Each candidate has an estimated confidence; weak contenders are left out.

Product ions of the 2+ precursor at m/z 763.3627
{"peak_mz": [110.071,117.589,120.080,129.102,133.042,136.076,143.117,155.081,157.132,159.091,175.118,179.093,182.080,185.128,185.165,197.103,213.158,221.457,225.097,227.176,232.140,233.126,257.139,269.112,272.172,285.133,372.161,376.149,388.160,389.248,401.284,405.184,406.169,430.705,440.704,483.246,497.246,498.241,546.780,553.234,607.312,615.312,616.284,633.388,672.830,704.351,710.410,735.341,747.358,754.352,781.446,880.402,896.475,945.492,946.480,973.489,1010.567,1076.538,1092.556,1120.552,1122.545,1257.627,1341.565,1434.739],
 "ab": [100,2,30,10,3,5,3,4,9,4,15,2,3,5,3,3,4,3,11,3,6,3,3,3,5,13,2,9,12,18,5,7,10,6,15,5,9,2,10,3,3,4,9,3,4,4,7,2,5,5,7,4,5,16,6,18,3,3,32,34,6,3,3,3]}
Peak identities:
182.080 → y1
269.112 → y2
406.169 → y3
553.234 → y4
185.128 → b2
616.284 → b5
430.705 → b7++
973.489 → b8
1120.552 → b9
1257.627 → b10
672.830 → b11++
388.160 → y3-H2O
157.132 → a2
945.492 → a8
1092.556 → a9
754.352 → precursor-H2O++
197.103 → internal HS-CO
225.097 → internal HS
257.139 → internal FH-CO
285.133 → internal FH
110.071 → immonium H
120.080 → immonium F
133.042 → immonium C(cam)
136.076 → immonium Y
Proposed sequence: ALC(+57.02)DRFPIFHSY
Estimated confidence: 99%
Molecular formula: C71H100N18O18S
Calculated mass: 1524.7184 Da
Error: -4.9 ppm
Matched intensity: 61%
Bond coverage: 7 of 11
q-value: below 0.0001
Protein match: Serine hydroxymethyltransferase (glyA, A0A0K2G6K8)
Taxon: Nitrospira moscoviensis

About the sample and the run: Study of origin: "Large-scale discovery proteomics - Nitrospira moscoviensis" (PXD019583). Species: Nitrospira moscoviensis. Sample conditions: run type: fraction series; strain: M-1; genome: NZ_CP011801.1; material: cells; medium: NOB mineral salts medium with nitrite; setting: membrane bioreactor, steady state; extract: soluble protein fraction, high pH reversed-phase fractionated; fraction: high pH fraction 6. Cleaved with trypsin. MS/MS acquired on Q Exactive.